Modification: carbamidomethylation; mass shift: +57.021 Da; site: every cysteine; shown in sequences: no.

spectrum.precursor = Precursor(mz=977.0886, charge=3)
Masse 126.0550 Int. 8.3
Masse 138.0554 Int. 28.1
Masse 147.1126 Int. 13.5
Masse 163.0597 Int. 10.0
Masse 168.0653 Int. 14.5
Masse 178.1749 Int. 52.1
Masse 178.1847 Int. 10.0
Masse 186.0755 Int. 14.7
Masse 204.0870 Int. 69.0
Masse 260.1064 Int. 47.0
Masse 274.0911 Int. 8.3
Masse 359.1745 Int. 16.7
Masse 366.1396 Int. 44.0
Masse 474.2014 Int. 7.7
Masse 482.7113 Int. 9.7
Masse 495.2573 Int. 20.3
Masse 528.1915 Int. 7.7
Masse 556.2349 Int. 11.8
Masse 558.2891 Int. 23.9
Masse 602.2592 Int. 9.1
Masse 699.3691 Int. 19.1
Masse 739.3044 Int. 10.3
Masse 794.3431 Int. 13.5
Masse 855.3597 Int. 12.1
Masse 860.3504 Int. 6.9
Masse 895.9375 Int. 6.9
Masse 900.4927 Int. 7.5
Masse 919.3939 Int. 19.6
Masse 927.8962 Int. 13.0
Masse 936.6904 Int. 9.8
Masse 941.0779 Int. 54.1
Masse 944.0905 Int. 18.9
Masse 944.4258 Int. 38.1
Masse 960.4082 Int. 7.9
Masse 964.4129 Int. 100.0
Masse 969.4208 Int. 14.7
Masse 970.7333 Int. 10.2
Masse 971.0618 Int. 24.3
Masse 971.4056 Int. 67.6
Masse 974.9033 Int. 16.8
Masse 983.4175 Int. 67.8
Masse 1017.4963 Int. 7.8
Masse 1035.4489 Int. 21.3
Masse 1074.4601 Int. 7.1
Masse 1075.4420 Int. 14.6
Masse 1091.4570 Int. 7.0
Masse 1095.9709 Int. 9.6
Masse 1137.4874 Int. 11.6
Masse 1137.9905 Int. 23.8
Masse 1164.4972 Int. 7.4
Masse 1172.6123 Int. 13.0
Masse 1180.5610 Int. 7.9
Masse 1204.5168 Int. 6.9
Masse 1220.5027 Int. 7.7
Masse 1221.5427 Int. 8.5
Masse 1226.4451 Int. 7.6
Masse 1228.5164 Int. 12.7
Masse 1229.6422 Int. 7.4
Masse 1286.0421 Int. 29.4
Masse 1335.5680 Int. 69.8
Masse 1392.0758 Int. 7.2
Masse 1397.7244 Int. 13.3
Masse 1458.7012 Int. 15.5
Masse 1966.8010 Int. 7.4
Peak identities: 147.1126 (y1 +K), 558.2891 (y5), 739.3044 (y6 +T[+79.9663]), 964.4129 (y8 +PQ), 482.7113 (y8²⁺), 1035.4489 (y17²⁺), 1164.4972 (y19²⁺ +EE), 1228.5164 (y20²⁺ +Q), 1286.0421 (y21²⁺ +D), 1335.5680 (y22²⁺ +V), 260.1064 (b2 +MQ), 359.1745 (b3 +V), 474.2014 (b4 +D), 602.2592 (b5 +Q), 860.3504 (b7 +EE), 855.3597 (b14²⁺), 919.3939 (b15²⁺ +Q), 983.4175 (b16²⁺ +Q), 1095.9709 (b18²⁺ +PQ), 1392.0758 (b23²⁺), 1074.4601 (y9-H2O), 1075.4420 (y9-NH3), 794.3431 (y13-H2O²⁺), 1091.4570 (y18-NH3²⁺), 974.9033 (b16-NH3²⁺), 1137.4874 (b19-H3PO4²⁺), 1221.5427 (b21-H3PO4²⁺), 944.4258 (parent-H3PO4³⁺), 971.4056 (parent-NH3³⁺), 1137.9905 (b19-H3PO4²⁺ isotope)
Assignment: MQVDQEEPHTEEQQQQPQT[+79.9663]PAENK
Match confidence: 0.99
Mods: phosphorylation on T19
Intensity explained: 55%
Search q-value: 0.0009
Source protein: Heat shock 70 kDa protein 4 (Hspa4, Q61316)
Position in protein: 522-545
Species: Mus musculus

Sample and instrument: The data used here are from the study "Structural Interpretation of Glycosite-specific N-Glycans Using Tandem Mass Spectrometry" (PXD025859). The sample: organism: Mus musculus; material: brain; treatment: hexosaminidase. Protein cleavage by trypsin. Fragmentation: HCD; instrument: Orbitrap Fusion Lumos.